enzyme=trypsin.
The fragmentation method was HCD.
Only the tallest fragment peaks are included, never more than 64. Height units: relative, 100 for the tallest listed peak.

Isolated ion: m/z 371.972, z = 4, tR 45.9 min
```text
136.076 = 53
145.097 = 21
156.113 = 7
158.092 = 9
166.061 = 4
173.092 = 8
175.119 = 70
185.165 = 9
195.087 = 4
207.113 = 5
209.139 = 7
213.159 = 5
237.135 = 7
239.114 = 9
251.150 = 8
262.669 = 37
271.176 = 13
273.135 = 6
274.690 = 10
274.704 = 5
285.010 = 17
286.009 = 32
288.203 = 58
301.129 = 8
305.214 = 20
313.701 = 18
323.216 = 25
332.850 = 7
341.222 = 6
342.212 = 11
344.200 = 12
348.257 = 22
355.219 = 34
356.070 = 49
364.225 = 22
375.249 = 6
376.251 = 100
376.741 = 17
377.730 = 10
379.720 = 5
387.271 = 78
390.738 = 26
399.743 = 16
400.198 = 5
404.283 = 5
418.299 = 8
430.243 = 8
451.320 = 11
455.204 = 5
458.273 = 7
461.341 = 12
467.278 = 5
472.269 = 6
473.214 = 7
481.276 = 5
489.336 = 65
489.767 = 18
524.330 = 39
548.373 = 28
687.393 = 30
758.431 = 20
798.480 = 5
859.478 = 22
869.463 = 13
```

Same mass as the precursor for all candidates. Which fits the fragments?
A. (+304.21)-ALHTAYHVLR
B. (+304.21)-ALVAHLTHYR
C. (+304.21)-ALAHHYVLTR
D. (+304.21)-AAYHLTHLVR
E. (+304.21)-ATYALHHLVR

A, (+304.21)-ALHTAYHVLR.

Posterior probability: 0.99
Peak labels: 175.12 (y1) | 288.20 (y2) | 387.27 (y3) | 524.33 (y4) | 262.67 (y4 2+) | 687.39 (y5) | 344.20 (y5 2+) | 758.43 (y6) | 379.72 (y6 2+) | 859.48 (y7) | 430.24 (y7 2+) | 332.85 (y8 3+) | 376.25 (b1) | 489.34 (b2) | 313.70 (b3 2+) | 364.23 (b4 2+) | 798.48 (b5) | 399.74 (b5 2+) | 481.28 (b6 2+) | 158.09 (y1-NH3) | 271.18 (y2-NH3) | 489.77 (y8-H2O 2+) | 355.22 (b4-H2O 2+) | 390.74 (b5-H2O 2+) | 472.27 (b6-H2O 2+) | 348.26 (a1) | 461.34 (a2) | 145.10 (int TA-CO) | 173.09 (int TA) | 185.17 (int VL-CO) | 209.14 (int HV-CO) | 213.16 (int VL) | 237.14 (int HV) | 239.11 (int HT) | 251.15 (int LH) | 273.14 (int YH-CO) | 301.13 (int YH) | 400.20 (int YHV) | 473.21 (int HTAY) | 136.08 (imm. Y) | 305.21 (intact tag)